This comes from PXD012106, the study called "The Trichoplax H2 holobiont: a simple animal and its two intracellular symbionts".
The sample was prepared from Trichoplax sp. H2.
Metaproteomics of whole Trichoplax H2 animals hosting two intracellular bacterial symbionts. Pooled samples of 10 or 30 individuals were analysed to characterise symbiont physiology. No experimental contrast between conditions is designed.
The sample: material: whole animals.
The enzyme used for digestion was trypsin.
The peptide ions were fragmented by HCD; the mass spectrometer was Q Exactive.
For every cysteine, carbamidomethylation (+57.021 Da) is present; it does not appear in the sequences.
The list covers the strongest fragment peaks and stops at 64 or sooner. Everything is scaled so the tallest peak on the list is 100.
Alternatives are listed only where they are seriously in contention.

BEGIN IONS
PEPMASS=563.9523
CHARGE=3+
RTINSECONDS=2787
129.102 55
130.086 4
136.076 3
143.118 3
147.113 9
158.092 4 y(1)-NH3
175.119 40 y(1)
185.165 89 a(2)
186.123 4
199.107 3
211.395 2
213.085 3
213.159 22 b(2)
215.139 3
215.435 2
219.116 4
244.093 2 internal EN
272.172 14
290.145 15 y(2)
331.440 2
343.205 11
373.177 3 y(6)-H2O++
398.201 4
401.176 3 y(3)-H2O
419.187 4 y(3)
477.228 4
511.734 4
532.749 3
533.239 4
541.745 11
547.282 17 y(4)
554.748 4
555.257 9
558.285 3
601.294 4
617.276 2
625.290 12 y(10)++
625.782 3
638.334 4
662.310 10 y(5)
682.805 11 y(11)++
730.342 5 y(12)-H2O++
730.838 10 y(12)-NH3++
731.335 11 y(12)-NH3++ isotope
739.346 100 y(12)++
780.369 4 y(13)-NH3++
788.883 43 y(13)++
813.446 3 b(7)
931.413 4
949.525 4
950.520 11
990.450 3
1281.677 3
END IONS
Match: IVIDRSENTDKEDR (0.99)
Modifications: none
Elemental formula: C68H116N22O28
Calculated monoisotopic mass: 1688.8329 Da
Measured neutral mass: 1688.835 Da
Stretches of unproven order: R5-E7, N8-T9